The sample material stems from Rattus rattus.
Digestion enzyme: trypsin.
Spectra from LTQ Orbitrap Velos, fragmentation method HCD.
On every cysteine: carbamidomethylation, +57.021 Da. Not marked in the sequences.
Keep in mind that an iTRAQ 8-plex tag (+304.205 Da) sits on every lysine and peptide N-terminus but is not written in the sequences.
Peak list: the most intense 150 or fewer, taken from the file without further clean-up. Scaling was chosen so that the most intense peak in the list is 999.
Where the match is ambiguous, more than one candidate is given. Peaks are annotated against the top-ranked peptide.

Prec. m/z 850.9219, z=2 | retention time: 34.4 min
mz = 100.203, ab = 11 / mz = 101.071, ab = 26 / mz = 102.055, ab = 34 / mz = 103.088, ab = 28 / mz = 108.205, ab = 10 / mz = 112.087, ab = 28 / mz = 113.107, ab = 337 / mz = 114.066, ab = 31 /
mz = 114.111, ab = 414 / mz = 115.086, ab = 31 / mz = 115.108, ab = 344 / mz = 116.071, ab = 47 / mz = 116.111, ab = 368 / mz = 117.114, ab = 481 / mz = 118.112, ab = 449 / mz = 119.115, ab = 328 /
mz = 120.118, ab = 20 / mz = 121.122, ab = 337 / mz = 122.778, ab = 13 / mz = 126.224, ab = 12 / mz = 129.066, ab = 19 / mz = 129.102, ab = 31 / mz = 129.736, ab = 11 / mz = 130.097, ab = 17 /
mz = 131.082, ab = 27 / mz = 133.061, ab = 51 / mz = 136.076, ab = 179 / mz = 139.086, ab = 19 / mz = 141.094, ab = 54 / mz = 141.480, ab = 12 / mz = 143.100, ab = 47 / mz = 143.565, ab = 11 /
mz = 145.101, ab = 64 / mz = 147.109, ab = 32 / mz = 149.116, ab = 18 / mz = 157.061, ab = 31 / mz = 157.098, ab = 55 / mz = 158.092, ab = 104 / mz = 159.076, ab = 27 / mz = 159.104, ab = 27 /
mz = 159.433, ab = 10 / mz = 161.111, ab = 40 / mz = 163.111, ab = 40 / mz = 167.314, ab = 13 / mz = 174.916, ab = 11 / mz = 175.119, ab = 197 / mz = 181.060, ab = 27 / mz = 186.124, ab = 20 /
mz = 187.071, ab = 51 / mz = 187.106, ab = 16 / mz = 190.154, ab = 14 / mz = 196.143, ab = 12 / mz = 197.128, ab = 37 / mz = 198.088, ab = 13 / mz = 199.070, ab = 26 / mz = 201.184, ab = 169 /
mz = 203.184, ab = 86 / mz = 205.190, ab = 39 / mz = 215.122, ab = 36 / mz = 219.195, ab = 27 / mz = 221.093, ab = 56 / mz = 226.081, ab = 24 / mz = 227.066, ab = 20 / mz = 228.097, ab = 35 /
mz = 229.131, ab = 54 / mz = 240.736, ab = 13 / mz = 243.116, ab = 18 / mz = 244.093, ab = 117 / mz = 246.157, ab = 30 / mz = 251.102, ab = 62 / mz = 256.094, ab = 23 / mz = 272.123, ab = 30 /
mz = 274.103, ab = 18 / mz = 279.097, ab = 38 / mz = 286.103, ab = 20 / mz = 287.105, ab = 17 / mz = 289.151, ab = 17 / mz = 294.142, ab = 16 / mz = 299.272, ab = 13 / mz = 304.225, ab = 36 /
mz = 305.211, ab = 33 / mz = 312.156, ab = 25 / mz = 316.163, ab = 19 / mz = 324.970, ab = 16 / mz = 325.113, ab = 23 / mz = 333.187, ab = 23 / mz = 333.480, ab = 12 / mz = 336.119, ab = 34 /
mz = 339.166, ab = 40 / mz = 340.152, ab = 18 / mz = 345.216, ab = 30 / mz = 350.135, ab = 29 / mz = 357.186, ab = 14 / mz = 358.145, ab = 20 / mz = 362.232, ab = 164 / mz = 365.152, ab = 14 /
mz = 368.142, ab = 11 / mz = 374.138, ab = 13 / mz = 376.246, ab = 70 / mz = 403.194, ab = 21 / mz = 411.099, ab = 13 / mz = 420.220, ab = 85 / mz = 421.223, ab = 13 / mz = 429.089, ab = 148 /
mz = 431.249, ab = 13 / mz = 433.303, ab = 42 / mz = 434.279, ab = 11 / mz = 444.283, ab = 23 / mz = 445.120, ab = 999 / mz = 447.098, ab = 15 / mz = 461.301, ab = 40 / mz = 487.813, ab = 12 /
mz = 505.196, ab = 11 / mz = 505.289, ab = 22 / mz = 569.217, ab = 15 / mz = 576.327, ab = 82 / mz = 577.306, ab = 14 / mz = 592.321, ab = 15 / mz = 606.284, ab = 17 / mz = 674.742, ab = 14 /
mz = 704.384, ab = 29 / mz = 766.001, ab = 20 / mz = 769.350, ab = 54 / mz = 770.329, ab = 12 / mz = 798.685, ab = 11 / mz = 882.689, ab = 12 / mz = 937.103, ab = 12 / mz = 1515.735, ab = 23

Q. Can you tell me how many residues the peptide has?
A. 13 residues in total.

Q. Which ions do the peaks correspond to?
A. 117.114 -> tag reporter | 118.112 -> tag reporter | 114.111 -> tag reporter | 116.111 -> tag reporter | 115.108 -> tag reporter | 113.107 -> tag reporter | 121.122 -> tag reporter | 119.115 -> tag reporter | 175.119 -> y1 | 136.076 -> immonium Y | 362.232 -> b1 | 158.092 -> y1-NH3 | 420.220 -> y4 | 576.327 -> b3 | 769.350 -> y7 | 229.131 -> y2-NH3 | 433.303 -> a2 | 461.301 -> b2 | 102.055 -> immonium E | 336.119 -> internal DYG | 305.211 -> tag ion | 246.157 -> y2 | 350.135 -> internal YGE | 704.384 -> b4 | 112.087 -> immonium R-NH3 | 101.071 -> immonium Q | 256.094 -> internal GES-H2O | 333.187 -> y3 | 403.194 -> y4-NH3 | 120.118 -> tag reporter | 316.163 -> y3-NH3 | 274.103 -> internal GES | 606.284 -> y6 | 421.223 -> y4 iso1

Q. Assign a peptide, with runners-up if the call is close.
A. GVDQIDYGESSAR (confident, 99%)

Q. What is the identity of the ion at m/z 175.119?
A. The signal at m/z 175.119 corresponds to y1, namely the last residue (R), charge 1+.